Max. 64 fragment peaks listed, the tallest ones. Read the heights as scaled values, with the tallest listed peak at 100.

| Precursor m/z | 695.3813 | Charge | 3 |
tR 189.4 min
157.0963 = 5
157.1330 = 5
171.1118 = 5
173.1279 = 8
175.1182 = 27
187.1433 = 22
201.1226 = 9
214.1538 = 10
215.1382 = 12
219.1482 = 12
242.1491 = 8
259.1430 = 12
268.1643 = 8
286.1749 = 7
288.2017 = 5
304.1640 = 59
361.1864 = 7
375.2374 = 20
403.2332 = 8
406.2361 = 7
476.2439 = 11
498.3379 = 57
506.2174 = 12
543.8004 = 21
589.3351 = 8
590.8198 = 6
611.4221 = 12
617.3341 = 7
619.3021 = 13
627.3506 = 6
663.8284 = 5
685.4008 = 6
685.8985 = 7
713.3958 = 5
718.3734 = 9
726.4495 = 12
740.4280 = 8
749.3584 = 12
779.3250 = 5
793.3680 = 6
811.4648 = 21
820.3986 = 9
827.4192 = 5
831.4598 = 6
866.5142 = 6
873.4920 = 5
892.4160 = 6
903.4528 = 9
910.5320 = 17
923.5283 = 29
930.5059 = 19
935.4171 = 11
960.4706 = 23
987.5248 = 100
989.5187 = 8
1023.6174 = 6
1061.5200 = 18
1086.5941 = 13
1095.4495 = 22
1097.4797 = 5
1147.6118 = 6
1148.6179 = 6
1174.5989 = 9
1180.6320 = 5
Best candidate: K[Carbamidomethyl]AALADIAVLTGGQVISEDR (confidence 0.60); alternatively KAALAD[Carbamidomethyl]IAVLTGGQVISEDR (confidence 0.10)
Same sequence; the site is what is uncertain.
Neutral mass: 2083.122 Da
Fragment assignments (top candidate): y1 175.1182, b8^2 406.2361, y4 506.2174, y5 619.3021, b6 627.3506, y6 718.3734, b7 740.4280, b8 811.4648, y8 903.4528, b9 910.5320, y9 960.4706, b10 1023.6174, y10 1061.5200, y11 1174.5989

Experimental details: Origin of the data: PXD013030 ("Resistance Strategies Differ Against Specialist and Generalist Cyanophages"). Protease: trypsin. Note that the data were acquired on Q Exactive with HCD fragmentation.